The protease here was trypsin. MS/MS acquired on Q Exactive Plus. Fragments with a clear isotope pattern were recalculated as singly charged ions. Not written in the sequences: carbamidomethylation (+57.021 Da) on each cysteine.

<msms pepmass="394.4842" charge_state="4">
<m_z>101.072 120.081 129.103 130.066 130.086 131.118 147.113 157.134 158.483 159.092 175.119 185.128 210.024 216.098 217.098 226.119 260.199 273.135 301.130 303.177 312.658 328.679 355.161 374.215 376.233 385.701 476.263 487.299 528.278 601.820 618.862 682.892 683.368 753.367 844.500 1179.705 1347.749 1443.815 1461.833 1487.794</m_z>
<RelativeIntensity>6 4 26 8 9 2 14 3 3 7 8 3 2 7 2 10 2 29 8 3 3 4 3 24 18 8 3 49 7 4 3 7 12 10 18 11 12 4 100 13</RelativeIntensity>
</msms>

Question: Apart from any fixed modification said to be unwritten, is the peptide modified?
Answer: Modifications to report: none.

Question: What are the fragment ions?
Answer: y1 +K = 147.113, y2 +L = 260.199, y10^2+ = 618.862, y11^2+ +Q = 682.892, y12 +P = 1461.833, y1-18 = 129.103, y1-17 = 130.086, y11-17 = 1347.749, y12-18 = 1443.815, internal PQE = 355.161, immonium Q = 101.072

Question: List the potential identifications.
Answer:
* IPQEVKEKYTVLK [confident, 99%]

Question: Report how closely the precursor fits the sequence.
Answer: The calculated m/z comes out at 394.4843, for an error of -0.2 ppm.

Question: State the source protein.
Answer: Sugar phosphatase YidA (yidA, P0A8Y5), residues 170 to 182.